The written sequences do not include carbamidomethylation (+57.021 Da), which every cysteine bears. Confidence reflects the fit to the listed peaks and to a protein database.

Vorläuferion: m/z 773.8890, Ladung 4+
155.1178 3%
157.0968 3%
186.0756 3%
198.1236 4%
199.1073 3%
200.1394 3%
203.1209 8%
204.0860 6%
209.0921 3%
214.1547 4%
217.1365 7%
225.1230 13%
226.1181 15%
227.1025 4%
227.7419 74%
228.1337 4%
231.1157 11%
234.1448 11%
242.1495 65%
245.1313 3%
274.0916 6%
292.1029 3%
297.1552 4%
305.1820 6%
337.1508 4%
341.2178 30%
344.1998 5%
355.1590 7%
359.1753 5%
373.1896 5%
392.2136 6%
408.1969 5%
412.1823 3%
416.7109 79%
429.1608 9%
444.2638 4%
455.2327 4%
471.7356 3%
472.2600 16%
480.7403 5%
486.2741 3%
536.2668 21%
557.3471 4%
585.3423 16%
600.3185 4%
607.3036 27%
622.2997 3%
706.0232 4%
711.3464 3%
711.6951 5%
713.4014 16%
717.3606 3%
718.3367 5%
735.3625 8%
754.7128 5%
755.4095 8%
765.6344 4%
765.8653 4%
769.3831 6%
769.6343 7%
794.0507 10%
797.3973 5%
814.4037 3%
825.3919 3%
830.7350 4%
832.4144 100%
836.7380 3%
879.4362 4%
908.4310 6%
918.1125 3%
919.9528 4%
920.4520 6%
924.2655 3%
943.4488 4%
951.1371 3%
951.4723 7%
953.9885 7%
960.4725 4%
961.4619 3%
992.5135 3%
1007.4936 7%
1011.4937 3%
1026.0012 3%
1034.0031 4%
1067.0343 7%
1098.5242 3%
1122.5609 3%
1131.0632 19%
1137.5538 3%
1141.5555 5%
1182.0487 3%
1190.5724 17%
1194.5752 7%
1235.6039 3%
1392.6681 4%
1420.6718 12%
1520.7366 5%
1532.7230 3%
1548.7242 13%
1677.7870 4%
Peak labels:
y2 +SK: 234.1448
y3 +A: 305.1820
y4 +S: 392.2136
y6 +GS: 536.2668
y7 +A: 607.3036
y8 +Q: 735.3625
y9 +P: 832.4144
y9 2+: 416.7109
y10 +Q: 960.4725
y10 2+: 480.7403
y13 2+ +GPE: 622.2997
y18 2+: 919.9528
y20 2+ +DI: 1034.0031
y21 2+ +E: 1098.5242
y23 2+ +PS: 1190.5724
y23 3+: 794.0507
y24 3+ +Q: 836.7380
y26 3+ +MI: 918.1125
y27 3+ +V: 951.1371
b2 +LQ: 242.1495
b3 +V: 341.2178
b4 +M: 472.2600
b5 +I: 585.3423
b6 +Q: 713.4014
b10: 1141.5555
b13 2+ +IVR: 755.4095
b17 2+: 953.9885
b19 2+ +PE: 1067.0343
b20 2+ +Q: 1131.0632
y8-NH3: 718.3367
y8-H2O 2+: 359.1753
y9-H2O: 814.4037
y9-NH3 2+: 408.1969
y10-NH3: 943.4488
y10-H2O 2+: 471.7356
y23-NH3 2+: 1182.0487
b2-NH3: 225.1230
b4-NH3: 455.2327
b20-NH3 2+: 1122.5609
a2: 214.1547
a4: 444.2638
a5: 557.3471
precursor-H2O 4+: 769.3831
precursor-NH3 4+: 769.6343
QP-CO internal: 198.1236
PE-CO internal: 199.1073
QV-CO internal: 200.1394
VM-CO internal: 203.1209
PE-H2O internal: 209.0921
MI-CO internal: 217.1365
QP internal: 226.1181
PE internal: 227.1025
QV internal: 228.1337
VM internal: 231.1157
MI internal: 245.1313
PQA internal: 297.1552
PEQ-H2O internal: 337.1508
VMI internal: 344.1998
PEQ internal: 355.1590
MIQ internal: 373.1896
GPEQ internal: 412.1823
PSED internal: 429.1608
y18 2+ isotope: 920.4520
y27 3+ isotope: 951.4723
Top candidate: LQVMIQPSEDIVRPENGPEQPQAGSSASK - very strong
Modifications: none | Elemental formula: C130H214N38O47S | Mass error: +0.8 ppm | Cleavages seen: 20 of 28 | Observed mass: 3091.527 Da | Order not shown by the fragments: L1-Q2, P7-S8, V12-R13, P14-N16, P18-E19, G24-S25, S28-K29

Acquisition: Enzymatic digestion was performed using trypsin. Fragmentation was done with HCD.